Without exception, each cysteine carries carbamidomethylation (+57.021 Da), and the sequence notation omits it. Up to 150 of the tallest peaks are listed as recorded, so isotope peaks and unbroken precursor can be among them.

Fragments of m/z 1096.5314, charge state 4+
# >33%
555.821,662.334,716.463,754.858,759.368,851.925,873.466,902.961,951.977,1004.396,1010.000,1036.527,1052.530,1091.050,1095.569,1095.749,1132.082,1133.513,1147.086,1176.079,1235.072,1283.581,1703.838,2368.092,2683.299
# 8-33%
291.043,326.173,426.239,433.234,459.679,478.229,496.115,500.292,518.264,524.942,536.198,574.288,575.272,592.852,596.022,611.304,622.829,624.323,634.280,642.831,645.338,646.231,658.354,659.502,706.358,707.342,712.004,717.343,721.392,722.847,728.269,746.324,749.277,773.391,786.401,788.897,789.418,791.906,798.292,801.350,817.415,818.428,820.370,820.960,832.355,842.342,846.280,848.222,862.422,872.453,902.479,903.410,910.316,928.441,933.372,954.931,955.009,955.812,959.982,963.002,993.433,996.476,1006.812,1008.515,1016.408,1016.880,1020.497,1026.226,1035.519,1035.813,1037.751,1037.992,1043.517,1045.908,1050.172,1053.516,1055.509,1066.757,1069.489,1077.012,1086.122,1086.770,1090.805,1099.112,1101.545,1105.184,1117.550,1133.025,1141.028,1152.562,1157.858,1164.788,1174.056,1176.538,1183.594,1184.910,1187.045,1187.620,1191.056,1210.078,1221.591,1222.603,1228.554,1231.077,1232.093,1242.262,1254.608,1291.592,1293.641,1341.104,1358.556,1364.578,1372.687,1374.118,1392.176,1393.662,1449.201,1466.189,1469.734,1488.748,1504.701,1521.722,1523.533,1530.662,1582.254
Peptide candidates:
  DTLMISRTPEVTCVVVDVSQDDPEVQFTWYINNEQVR (90%)
Elemental formula: C190H296N50O65S2
Bond coverage: 16 of 36
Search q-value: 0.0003
Stretches of unproven order: D1-I5, S6-R7, T8-C13, D17-V18, P23-V25, F27-T28, N33-R37
Assignments: 645.338 is y5, 759.368 is y6, 872.453 is y7, 1035.519 is y8, 518.264 is y8^2, 1221.591 is y9, 611.304 is y9^2, 1469.734 is y11, 1077.012 is y17^2, 1141.028 is y18^2, 2368.092 is y19, 1291.592 is y21^2, 1341.104 is y22^2, 574.288 is b5, 817.415 is b7, 1504.701 is b13, 851.925 is b15^2, 1008.515 is b18^2, 1231.077 is b22^2, 1393.662 is b25^2, 1043.517 is b19-17^2, 1449.201 is b26-17^2

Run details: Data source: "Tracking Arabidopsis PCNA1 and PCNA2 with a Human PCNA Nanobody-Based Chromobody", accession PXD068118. The sample comes from Arabidopsis thaliana. Experimental condition: material: flower buds; genotype: pPCNA1-PCNA1-TagRFP expressing; treatment: pull-down with RFP-Trap; extract: formaldehyde cross-linked RFP-Trap immunoprecipitate. Proteolysis: trypsin. Instrument of acquisition: timsTOF Pro 2.